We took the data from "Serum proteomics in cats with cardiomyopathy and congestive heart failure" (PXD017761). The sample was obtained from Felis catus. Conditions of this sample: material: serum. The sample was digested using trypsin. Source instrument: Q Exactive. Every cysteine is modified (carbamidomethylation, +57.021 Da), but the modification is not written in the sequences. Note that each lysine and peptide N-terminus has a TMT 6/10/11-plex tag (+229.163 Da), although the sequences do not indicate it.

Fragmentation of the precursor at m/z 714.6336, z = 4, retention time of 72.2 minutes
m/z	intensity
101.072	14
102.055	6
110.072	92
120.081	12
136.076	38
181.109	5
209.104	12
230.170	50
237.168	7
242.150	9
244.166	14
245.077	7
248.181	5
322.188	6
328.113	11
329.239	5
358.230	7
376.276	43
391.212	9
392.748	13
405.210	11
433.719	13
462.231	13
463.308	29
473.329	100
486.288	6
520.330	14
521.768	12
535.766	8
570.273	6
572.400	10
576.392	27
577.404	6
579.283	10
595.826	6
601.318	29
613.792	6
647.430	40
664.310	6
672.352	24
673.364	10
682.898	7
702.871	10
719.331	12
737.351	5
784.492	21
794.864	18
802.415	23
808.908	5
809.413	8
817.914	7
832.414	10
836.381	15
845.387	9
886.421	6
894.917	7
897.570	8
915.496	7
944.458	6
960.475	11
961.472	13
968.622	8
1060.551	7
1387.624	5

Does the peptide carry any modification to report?
Yes. Modification(s): deamidation on N3.

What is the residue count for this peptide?
Peptide length = 23 residues.

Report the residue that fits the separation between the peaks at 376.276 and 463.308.
The two peaks differ by 87.032; this matches serine (S), residue mass 87.032.

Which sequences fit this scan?
QQN(+0.98)AHGGFSSTQDTVVALHALSK
Confidence in the match: firm, 98%

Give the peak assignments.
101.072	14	Q immonium
102.055	6	none
110.072	92	H immonium
120.081	12	F immonium
136.076	38	none
181.109	5	int(AH-28)
209.104	12	int(AH)
230.170	50	intact tag
237.168	7	none
242.150	9	none
244.166	14	none
245.077	7	none
248.181	5	none
322.188	6	int(ALH)
328.113	11	none
329.239	5	none
358.230	7	b1
376.276	43	y1
391.212	9	none
392.748	13	y5^2
405.210	11	b5^2
433.719	13	b6^2
462.231	13	b7^2
463.308	29	y2
473.329	100	none
486.288	6	b2
520.330	14	none
521.768	12	none
535.766	8	b8^2
570.273	6	b9-18^2
572.400	10	none
576.392	27	y3
577.404	6	none
579.283	10	b9^2
595.826	6	none
601.318	29	b3
613.792	6	b10-18^2
647.430	40	y4
664.310	6	b11-18^2
672.352	24	b4
673.364	10	none
682.898	7	none
702.871	10	none
719.331	12	none
737.351	5	b12^2
784.492	21	y5
794.864	18	b13^2
802.415	23	none
808.908	5	none
809.413	8	b5
817.914	7	none
832.414	10	none
836.381	15	b14-18^2
845.387	9	b14^2
886.421	6	none
894.917	7	b15^2
897.570	8	y6
915.496	7	none
944.458	6	b16^2
960.475	11	none
961.472	13	none
968.622	8	none
1060.551	7	none
1387.624	5	none

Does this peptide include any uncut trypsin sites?
There are none.

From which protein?
Alpha-2-macroglobulin (A2M, A0ABI7YCN6), residues 1231 to 1253.

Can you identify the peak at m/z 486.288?
m/z 486.288 is assigned as b2, that is, the first 2 residues (QQ), charge 1+.

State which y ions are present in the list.
y1, y2, y3, y4, y5 and y6.